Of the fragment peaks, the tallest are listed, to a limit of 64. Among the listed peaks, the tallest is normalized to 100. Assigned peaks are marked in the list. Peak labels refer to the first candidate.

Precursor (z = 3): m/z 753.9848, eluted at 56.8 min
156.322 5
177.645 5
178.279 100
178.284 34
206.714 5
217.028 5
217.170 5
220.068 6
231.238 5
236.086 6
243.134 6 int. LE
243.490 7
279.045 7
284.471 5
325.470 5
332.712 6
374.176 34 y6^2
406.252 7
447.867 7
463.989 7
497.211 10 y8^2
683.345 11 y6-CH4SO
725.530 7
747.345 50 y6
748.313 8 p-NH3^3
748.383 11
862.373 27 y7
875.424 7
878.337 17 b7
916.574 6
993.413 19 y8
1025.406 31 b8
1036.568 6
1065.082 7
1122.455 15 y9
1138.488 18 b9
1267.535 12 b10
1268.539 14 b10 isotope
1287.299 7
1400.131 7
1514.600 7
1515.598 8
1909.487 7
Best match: KMDENMEFLEMDPEM[Oxidation]AQR
Estimated confidence: highly likely
Elemental formula: C92H146N24O34S4 | Theoretical neutral mass: 2258.9316 Da | Precursor mass error: +0.4 ppm | Cleavages seen: 6 of 17 | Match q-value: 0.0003 | Protein: Vegetative protein 296 (sufC, P80866) | Location: 125-142 | Order not fixed by the main ion series: K1-E7, P13-R18

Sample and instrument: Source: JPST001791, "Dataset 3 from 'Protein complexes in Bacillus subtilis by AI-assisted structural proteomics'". The sample was sourced from Bacillus subtilis subsp. subtilis str. 168. Conditions of this sample: strain: 168; material: cells, soluble proteome; treatment: in-cell crosslinking with DSSO; extract: crosslinked peptides enriched by cation exchange and size exclusion chromatography. Proteins were cut into peptides with trypsin. Mass spectrometer used: Orbitrap Fusion Lumos.